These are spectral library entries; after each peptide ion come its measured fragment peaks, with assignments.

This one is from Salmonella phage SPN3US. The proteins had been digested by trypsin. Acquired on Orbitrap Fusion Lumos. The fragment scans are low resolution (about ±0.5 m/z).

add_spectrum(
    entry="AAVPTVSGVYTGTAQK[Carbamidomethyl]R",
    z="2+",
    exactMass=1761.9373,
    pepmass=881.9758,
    mz=np.array([115.1, 129.1, 130.0, 143.0, 155.1, 169.1, 171.1, 173.1, 175.1, 181.1, 197.1, 199.1, 201.1, 216.2, 218.2, 219.2, 233.1, 242.2, 254.2, 261.1, 270.2, 280.1, 284.2, 286.2, 298.2, 301.2, 307.1, 315.1, 318.2, 325.2, 333.2, 334.2, 339.2, 341.1, 343.1, 349.1, 360.2, 367.2, 368.2, 369.3, 372.2, 385.2, 422.2, 424.2, 436.3, 440.2, 442.3, 446.2, 463.2, 464.3, 465.3, 488.2, 491.2, 493.3, 499.2, 500.3, 513.2, 521.2, 523.3, 534.3, 539.2, 541.3, 559.2, 590.2, 591.2, 600.2, 601.2, 612.7, 660.3, 662.3, 664.3, 665.3, 681.4, 682.2, 689.1, 691.2, 703.9, 713.3, 717.4, 752.5, 759.7, 761.4, 805.4, 811.0, 818.4, 819.5, 864.5, 872.7, 966.5, 967.4, 981.4, 982.5, 1080.5, 1137.5, 1138.5, 1224.5, 1225.4, 1323.6, 1424.6, 1521.7]),
    intensity=np.array([5, 7, 6, 13, 7, 10, 16, 7, 14, 30, 18, 31, 9, 9, 15, 7, 19, 16, 7, 13, 11, 40, 6, 7, 20, 5, 10, 7, 6, 7, 17, 9, 6, 8, 6, 6, 9, 12, 5, 8, 5, 24, 19, 12, 7, 15, 14, 5, 6, 6, 6, 5, 6, 5, 23, 9, 15, 9, 9, 7, 6, 17, 10, 21, 10, 8, 9, 11, 11, 18, 7, 8, 7, 6, 7, 8, 9, 6, 40, 18, 6, 83, 6, 10, 46, 6, 9, 6, 9, 11, 100, 9, 16, 49, 7, 81, 9, 15, 5, 9]),
    ion=["a(2)", "", "", "b(2)", "", "", "", "", "y(1)", "", "", "", "", "", "", "", "", "b(3)", "", "", "", "", "", "", "", "", "", "", "", "", "", "", "b(4)", "", "y(2)-NH3", "", "y(2)", "", "", "", "", "", "b(5)-H2O", "", "", "b(5)", "", "", "", "", "", "y(3)", "y(8)^2", "", "", "", "", "b(6)-H2O", "", "", "b(6)", "y(4)-H2O", "y(4)", "", "", "", "", "", "y(5)", "y(12)^2", "", "b(8)-H2O", "", "", "", "", "", "", "y(6)", "y(14)-H2O^2", "", "y(14)^2", "", "y(15)^2", "y(7)", "y(7) 13C", "", "", "", "", "y(8)", "y(8) 13C", "y(9)", "y(10)", "y(10) 13C", "y(11)", "y(11) 13C", "y(12)", "y(13)", "y(14)"]
)
Confidence in the match: 0.90